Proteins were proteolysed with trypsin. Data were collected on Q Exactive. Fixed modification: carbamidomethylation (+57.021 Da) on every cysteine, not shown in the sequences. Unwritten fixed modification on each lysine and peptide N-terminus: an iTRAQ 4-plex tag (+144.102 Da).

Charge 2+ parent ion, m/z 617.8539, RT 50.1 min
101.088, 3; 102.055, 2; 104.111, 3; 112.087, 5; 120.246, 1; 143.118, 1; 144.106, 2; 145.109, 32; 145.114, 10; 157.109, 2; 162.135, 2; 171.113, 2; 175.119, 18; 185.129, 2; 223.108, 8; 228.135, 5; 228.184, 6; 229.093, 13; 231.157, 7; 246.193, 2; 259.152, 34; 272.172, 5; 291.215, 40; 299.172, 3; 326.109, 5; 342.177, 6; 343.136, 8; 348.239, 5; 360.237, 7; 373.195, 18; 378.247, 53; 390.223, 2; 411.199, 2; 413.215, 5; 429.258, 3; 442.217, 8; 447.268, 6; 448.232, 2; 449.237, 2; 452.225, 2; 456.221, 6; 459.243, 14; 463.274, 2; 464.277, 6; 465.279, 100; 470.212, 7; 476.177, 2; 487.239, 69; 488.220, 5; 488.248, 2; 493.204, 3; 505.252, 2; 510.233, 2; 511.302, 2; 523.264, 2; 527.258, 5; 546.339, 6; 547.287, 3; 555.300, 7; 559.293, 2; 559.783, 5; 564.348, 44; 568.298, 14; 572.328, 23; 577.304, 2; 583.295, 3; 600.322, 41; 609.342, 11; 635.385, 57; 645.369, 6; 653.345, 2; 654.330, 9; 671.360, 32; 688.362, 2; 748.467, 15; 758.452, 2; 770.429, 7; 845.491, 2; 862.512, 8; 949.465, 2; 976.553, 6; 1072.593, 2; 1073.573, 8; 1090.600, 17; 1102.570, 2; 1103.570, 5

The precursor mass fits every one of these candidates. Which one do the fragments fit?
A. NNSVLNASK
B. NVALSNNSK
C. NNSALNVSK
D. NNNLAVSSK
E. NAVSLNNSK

Choose D, NNNLAVSSK.

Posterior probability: 99%
Matched peaks:
143.118,int. AV-CO
145.109,intact tag
171.113,int. AV
185.129,int. LA
228.135,int. NL
229.093,int. NN
231.157,a1
259.152,b1
291.215,y1
299.172,int. NLA
342.177,int. NNL
360.237,y2-H2O
373.195,b2
378.247,y2
413.215,int. NNLA
447.268,y3-H2O
459.243,a3
465.279,y3
470.212,b3-NH3
487.239,b3
546.339,y4-H2O
564.348,y4
572.328,a4
583.295,b4-NH3
600.322,b4
609.342,parent-NH3(2+)
635.385,y5
653.345,b5-H2O
654.330,b5-NH3
671.360,b5
748.467,y6
770.429,b6
845.491,y7-NH3
862.512,y7
976.553,y8